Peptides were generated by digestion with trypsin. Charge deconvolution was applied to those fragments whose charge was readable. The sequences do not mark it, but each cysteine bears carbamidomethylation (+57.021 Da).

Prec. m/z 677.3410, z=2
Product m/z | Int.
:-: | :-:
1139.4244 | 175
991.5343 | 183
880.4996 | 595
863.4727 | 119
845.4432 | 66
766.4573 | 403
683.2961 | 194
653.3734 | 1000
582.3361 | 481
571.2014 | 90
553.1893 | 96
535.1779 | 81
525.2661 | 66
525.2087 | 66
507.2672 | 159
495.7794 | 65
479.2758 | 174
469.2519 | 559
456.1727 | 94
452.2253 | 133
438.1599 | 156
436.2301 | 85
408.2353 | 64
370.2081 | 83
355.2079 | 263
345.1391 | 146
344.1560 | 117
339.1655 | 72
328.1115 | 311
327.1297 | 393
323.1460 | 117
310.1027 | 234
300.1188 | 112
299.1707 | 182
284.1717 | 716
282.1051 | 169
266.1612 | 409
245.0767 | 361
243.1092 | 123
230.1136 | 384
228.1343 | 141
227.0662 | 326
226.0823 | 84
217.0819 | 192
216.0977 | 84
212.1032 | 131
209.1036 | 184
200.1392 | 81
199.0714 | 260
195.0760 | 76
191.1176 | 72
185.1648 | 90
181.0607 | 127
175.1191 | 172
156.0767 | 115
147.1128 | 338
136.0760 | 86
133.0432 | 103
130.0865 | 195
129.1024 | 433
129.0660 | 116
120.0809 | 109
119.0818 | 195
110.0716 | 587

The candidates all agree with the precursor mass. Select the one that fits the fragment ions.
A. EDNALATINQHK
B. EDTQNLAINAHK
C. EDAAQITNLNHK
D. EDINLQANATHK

The peptide is EDTQNLAINAHK (B).

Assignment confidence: secure
Fragment matches:
mz,ion
147.1128,y1
284.1717,y2
355.2079,y3
469.2519,y4
582.3361,y5
653.3734,y6
766.4573,y7
880.4996,y8
245.0767,b2
129.1024,y1-H2O
130.0865,y1-NH3
266.1612,y2-H2O
452.2253,y4-NH3
863.4727,y8-NH3
991.5343,y9-NH3
227.0662,b2-H2O
328.1115,b3-H2O
456.1727,b4-H2O
571.2014,b5-NH3
683.2961,b6-H2O
217.0819,a2
200.1392,int(NL-CO)
209.1036,int(AH)
212.1032,int(TQ-H2O)
228.1343,int(NL)
230.1136,int(TQ)
243.1092,int(QN)
299.1707,int(NLA)
323.1460,int(NAH)
327.1297,int(DTQ-H2O)
344.1560,int(TQN)
345.1391,int(DTQ)
370.2081,int(AINA)
436.2301,int(INAH)
110.0716,imm. H